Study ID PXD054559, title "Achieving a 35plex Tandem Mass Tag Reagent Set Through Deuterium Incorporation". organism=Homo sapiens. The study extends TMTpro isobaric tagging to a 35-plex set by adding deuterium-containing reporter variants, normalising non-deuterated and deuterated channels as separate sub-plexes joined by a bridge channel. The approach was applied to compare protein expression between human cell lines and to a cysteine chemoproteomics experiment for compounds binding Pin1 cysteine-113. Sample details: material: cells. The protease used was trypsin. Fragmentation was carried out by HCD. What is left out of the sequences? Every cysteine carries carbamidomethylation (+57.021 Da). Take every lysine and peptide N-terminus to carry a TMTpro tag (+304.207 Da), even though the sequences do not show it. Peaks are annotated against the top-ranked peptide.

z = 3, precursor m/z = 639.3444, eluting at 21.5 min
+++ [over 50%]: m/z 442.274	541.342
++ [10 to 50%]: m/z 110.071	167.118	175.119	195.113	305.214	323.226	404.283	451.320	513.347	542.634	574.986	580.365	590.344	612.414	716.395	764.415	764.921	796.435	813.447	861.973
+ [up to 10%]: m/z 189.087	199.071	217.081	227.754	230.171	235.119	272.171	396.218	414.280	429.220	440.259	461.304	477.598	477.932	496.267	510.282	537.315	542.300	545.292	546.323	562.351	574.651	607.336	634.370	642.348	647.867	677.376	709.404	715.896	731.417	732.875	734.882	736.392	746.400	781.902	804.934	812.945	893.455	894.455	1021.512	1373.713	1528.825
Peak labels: 451.32 is y1, 580.37 is y2, 709.40 is y3, 796.44 is y4, 404.28 is b1, 461.30 is b2, 590.34 is b3, 677.38 is b4, 764.42 is b5, 893.46 is b6, 1021.51 is b7, 746.40 is b5-H2O, 562.35 is a3, 305.21 is intact tag
Proposed peptide: VGESSEQVSEEK (high, 99%)
Modifications: only the fixed ones | Molecular formula: C68[13C]14H136N16[15N]4O31 | Error: +4.3 ppm | Intensity explained: 18% | Bonds covered: 11 of 11 | Protein: Zinc finger E-box-binding homeobox 1 (ZEB1, P37275) | Protein positions: 1109-1120 | Taxon: Homo sapiens | Stretches of unproven order: none